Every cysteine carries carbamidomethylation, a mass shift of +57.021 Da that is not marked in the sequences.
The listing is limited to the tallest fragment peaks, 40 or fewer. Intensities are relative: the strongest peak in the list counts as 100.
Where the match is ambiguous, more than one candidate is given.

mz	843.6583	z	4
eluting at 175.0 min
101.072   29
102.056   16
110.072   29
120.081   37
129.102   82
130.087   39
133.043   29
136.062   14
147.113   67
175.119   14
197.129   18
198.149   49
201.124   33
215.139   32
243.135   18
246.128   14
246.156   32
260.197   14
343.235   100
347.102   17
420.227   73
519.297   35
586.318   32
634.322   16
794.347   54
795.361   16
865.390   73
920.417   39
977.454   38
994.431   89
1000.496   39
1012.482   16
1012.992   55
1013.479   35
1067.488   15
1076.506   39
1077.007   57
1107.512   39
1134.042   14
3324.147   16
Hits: {"SKGAEISEENSEGGLHVDLAQIIEACDVCLK": "90%"}
Formula: C140H231N39O53S2
Theoretical neutral mass: 3370.6021 Da
Error: +0.6 ppm
Cleavages seen: 13 of 30
Species: Homo sapiens
Ions assigned:
101.072   29 Imm-Q
102.056   16 Imm-E
110.072   29 Imm-H
120.081   37 ?
129.102   82 y1-H2O
130.087   39 y1-NH3
133.043   29 Imm-C(cam)
136.062   14 ?
147.113   67 y1
175.119   14 ?
197.129   18 ?
198.149   49 ?
201.124   33 IS internal
215.139   32 EI-CO internal
243.135   18 EI internal
246.128   14 ?
246.156   32 ?
260.197   14 y2
343.235   100 ?
347.102   17 ACD internal
420.227   73 y3
519.297   35 y4
586.318   32 b6
634.322   16 y5
794.347   54 y6
795.361   16 ?
865.390   73 y7
920.417   39 b18++
977.454   38 ?
994.431   89 y8
1000.496   39 ?
1012.482   16 b20++
1012.992   55 ?
1013.479   35 ?
1067.488   15 ?
1076.506   39 b21++
1077.007   57 b21++ iso1
1107.512   39 y9
1134.042   14 ?
3324.147   16 ?

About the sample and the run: The sample comes from Homo sapiens. Cleavage enzyme: trypsin. The technique used to fragment the peptides was HCD.